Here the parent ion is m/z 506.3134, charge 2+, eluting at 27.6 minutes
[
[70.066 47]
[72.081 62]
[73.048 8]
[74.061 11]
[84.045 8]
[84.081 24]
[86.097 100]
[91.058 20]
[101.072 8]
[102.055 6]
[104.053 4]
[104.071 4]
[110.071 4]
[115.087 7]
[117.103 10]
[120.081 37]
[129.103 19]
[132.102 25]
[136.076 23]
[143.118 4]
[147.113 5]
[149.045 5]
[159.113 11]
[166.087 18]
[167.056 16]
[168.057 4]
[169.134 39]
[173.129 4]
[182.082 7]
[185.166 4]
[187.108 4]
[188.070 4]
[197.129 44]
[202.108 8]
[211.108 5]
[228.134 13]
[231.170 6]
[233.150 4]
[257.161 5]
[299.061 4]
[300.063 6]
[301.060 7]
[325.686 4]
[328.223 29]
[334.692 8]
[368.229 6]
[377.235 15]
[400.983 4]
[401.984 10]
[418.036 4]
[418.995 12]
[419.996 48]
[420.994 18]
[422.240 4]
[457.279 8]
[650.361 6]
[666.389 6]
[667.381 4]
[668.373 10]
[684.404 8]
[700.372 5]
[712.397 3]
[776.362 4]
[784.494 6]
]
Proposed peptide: NLKTVQPVL - more likely than not; alternatively VQKQSIPVL - less likely
Measured neutral mass: 1010.612 Da
Fragment matches (top candidate):
86.10: imm L/I
72.08: imm V
70.07: imm P
328.22: y3
132.10: y1
84.08: imm K-NH3
228.13: b2
74.06: imm T
684.40: b6
84.05: imm Q-NH3
101.07: imm Q
457.28: b4
666.39: b6-H2O
784.49: y7
231.17: y2
211.11: b2-NH3
667.38: b6-NH3

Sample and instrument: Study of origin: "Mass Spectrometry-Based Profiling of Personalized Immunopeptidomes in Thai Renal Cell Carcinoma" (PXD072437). The origin of the sample is Homo sapiens. The sample: material: kidney tumour tissue; clinical group: renal cell carcinoma; extract: HLA class I immunopeptides (W6/32 immunoprecipitation); fraction: 3. No enzymatic digestion preceded the measurement of these peptides. The instrument used was Q Exactive HF.